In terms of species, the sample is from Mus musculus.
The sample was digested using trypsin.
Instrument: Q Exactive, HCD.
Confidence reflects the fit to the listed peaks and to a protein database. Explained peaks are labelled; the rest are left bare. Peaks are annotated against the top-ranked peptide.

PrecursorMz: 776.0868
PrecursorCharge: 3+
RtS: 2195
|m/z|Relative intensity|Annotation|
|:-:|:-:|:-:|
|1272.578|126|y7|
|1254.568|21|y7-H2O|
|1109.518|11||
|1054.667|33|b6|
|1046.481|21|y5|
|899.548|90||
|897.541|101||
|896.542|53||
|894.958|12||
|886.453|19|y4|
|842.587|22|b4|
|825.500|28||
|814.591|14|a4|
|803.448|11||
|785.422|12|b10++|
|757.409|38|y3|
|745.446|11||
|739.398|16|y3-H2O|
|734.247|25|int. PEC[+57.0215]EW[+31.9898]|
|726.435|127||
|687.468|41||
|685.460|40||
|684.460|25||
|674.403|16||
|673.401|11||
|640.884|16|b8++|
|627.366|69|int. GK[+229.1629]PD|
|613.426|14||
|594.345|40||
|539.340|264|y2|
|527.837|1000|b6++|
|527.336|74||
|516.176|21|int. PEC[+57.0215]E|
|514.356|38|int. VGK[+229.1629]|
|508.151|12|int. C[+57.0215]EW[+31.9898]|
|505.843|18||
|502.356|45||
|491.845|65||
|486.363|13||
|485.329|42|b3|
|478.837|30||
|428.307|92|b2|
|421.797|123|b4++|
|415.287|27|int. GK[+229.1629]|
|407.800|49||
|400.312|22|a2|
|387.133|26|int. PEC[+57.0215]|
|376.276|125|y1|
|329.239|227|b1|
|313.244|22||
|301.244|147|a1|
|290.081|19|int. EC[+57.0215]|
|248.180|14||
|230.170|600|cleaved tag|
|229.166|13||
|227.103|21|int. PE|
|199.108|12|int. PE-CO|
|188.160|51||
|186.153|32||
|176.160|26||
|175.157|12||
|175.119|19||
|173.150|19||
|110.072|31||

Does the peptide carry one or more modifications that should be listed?
Yes: a TMT 6/10/11-plex tag on the N-terminus, a TMT 6/10/11-plex tag on K4, carbamidomethylation on C9, dioxidation on W11 and a TMT 6/10/11-plex tag on K13.

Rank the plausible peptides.
1. [+229.1629]-VVGK[+229.1629]PDPEC[+57.0215]EW[+31.9898]YK[+229.1629] (confidence 90%)